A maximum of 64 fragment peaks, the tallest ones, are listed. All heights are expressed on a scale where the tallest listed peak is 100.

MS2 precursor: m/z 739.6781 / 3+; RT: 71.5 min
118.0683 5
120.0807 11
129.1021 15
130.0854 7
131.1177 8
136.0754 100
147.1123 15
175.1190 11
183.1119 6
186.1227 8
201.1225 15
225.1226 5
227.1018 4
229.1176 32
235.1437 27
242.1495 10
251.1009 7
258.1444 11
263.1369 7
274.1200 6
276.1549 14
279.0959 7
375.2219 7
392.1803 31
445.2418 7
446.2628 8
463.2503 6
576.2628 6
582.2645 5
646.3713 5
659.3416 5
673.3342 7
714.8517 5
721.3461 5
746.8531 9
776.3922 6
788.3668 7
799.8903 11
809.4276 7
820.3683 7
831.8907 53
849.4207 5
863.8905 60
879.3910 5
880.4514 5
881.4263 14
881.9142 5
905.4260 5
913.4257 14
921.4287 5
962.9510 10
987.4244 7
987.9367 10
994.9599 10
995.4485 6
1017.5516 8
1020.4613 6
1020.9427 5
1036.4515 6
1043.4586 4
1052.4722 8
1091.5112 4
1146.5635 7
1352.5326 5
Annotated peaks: 147.1123 [y_1] | 276.1549 [y_2] | 375.2219 [y_3] | 446.2628 [y_4] | 646.3713 [y_6] | 809.4276 [y_7] | 1017.5516 [y_9] | 1146.5635 [y_10] | 673.3342 [y_12++] | 746.8531 [y_13++] | 820.3683 [y_14++] | 863.8905 [y_15++] | 913.4257 [y_16++] | 994.9599 [y_17++] | 1052.4722 [y_18++] | 229.1176 [b_2] | 392.1803 [b_3] | 129.1021 [y_1-H2O] | 130.0854 [y_1-NH3] | 258.1444 [y_2-H2O] | 831.8907 [y_15-CH4SO++] | 881.4263 [y_16-CH4SO++] | 962.9510 [y_17-CH4SO++] | 1043.4586 [y_18-H2O++] | 879.3910 [b_8-CH4SO] | 201.1225 [a_2] | 235.1437 [int(YV-CO)] | 251.1009 [int(YS)] | 263.1369 [int(YV)] | 279.0959 [int(DY)] | 136.0754 [Y immonium]
Best hit: LDYVSM(ox)M(ox)AQEHAYSLAVEK (0.99)
Chemical formula: C96H149N23O33S2
Theoretical neutral mass: 2216.0130 Da
Precursor mass error: -0.2 ppm
Explained intensity: 72%
Bond coverage: 15 of 18
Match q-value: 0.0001
From protein: NADH dehydrogenase [ubiquinone] iron-sulfur protein 2 (AXG93_3036s1170, A0A176W783)
Residues: 144-162
Neutral mass: 2216.012 Da

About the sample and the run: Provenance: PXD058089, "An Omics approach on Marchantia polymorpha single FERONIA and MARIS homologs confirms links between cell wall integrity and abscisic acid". Sample: Marchantia polymorpha. The sample: run type: fraction series; material: thallus with rhizoids; pooled conditions: Tak-1, Tak-2, Mpfer-1, Mpmri-1; extract: strong cation exchange fractionation; fraction: SCX fraction 7. Digestion was done with trypsin. Spectra were recorded on Q Exactive Plus using HCD fragmentation.